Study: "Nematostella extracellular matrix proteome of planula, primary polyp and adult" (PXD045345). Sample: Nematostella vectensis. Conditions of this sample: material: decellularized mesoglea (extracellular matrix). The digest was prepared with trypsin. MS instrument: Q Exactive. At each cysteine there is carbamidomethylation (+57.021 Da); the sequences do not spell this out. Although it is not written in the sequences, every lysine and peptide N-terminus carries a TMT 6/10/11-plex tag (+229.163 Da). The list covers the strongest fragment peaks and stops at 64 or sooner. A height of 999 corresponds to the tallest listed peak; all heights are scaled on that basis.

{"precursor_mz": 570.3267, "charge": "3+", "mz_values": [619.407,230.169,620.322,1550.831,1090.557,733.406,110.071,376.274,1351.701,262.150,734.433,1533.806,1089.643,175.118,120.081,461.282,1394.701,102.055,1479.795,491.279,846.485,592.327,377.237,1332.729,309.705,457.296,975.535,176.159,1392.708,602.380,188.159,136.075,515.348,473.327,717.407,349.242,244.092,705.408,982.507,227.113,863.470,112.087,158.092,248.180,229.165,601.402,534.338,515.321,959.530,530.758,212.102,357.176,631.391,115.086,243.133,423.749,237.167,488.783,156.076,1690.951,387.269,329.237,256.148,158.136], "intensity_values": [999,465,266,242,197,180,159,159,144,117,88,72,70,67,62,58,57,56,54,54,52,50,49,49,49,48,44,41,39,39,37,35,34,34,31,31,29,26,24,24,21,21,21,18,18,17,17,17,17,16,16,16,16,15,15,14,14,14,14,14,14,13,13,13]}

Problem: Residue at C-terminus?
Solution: It is lysine (K).

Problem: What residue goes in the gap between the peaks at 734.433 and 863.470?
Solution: Taking the difference yields 129.037, in agreement with glutamate (E), residue mass 129.043.

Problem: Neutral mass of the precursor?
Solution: 1707.958 Da, where the mass equals 3 times (m/z − 1.00728).

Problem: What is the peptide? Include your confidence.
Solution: FNEIIEN(deam)SRK
Confidence: 99%

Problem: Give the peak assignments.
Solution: 376.27: y(1), 619.41: y(3), 734.43: y(4), 863.47: y(5), 488.78: y(6)^2, 1089.64: y(7), 1332.73: y(9), 377.24: b(1), 491.28: b(2), 620.32: b(3), 733.41: b(4), 846.49: b(5), 975.54: b(6), 1090.56: b(7), 515.35: y(2)-NH3, 601.40: y(3)-H2O, 602.38: y(3)-NH3, 717.41: y(4)-NH3, 959.53: y(6)-NH3, 349.24: a(1), 592.33: a(3), 705.41: a(4), 243.13: int EI, 244.09: int NE, 357.18: int NEI, 102.06: E immonium, 112.09: R-NH3 immonium, 120.08: F immonium, 230.17: cleaved tag

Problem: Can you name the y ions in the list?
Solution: y1, y3, y4, y5, y6, y7 and y9.